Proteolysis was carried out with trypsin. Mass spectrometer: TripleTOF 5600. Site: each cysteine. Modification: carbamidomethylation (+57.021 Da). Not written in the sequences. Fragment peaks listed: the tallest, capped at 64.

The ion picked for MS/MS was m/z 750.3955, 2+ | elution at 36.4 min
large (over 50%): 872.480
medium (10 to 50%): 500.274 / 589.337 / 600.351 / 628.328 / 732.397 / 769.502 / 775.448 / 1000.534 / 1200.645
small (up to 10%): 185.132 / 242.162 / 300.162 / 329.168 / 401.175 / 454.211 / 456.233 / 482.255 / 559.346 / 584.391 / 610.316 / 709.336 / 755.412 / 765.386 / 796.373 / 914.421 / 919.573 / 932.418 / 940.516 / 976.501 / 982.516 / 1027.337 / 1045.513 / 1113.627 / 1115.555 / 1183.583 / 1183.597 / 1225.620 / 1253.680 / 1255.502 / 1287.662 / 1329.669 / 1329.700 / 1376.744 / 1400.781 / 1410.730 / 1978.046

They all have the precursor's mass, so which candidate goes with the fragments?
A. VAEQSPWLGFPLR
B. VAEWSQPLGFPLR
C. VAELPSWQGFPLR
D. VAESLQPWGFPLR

Option: D; peptide: VAESLQPWGFPLR. Matched b and y ions stand at 6 for A, 6 for B, 6 for C and 12 for D.

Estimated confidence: 99%
Peak labels:
- 872.480: y7
- 1000.534: y8
- 628.328: b6
- 500.274: b5
- 589.337: y5
- 1200.645: y10
- 775.448: y6
- 610.316: b6-H2O
- 300.162: b3
- 1115.555: b10
- 482.255: b5-H2O
- 1113.627: y9
- 1329.700: y11
- 1183.597: y10-NH3
- 1400.781: y12